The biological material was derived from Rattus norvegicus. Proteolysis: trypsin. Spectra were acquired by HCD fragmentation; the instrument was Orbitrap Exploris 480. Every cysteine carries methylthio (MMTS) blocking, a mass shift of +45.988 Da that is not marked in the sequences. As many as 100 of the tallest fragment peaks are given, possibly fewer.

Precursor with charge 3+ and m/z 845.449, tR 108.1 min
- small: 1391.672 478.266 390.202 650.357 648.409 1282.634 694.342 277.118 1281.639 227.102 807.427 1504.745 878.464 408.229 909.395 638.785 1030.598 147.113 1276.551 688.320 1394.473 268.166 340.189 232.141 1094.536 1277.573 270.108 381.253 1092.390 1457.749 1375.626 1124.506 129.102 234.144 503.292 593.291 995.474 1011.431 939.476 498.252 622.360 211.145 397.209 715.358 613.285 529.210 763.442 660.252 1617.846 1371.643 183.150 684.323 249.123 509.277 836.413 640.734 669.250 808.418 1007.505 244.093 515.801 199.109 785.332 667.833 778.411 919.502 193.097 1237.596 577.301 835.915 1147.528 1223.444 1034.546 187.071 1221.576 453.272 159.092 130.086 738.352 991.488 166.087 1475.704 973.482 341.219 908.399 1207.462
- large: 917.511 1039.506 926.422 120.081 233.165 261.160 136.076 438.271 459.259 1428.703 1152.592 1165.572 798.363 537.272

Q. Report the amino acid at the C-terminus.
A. Lysine [K].

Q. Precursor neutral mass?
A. In daltons, 2533.325, from (m/z − 1.00728) × 3.

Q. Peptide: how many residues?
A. The peptide has 25 residues.

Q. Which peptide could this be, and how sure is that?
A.
1. GIPLPTGDTSPEPELLPGDPLPPPK - firm

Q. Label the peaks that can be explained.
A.
* 147.113 = y1 +K
* 341.219 = y3 +PP
* 438.271 = y4 +P
* 648.409 = y6 +PL
* 763.442 = y7 +D
* 917.511 = y9 +PG
* 459.259 = y9^2+
* 1030.598 = y10 +L
* 515.801 = y10^2+
* 268.166 = b3 +GIP
* 381.253 = b4 +L
* 939.476 = b10
* 1165.572 = b12 +PE
* 1391.672 = b14 +PE
* 1504.745 = b15 +L
* 1617.846 = b16 +L
* 129.102 = y1-H2O
* 130.086 = y1-NH3
* 270.108 = internal PGD
* 340.189 = internal PEL
* 453.272 = internal PELL
* 577.301 = internal PGDPLP

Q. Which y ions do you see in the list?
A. y1, y3, y4, y6, y7, y9 and y10.

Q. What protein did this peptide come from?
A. Eukaryotic translation initiation factor 3 subunit G (Eif3g, Q5RK09), residues 33 to 57.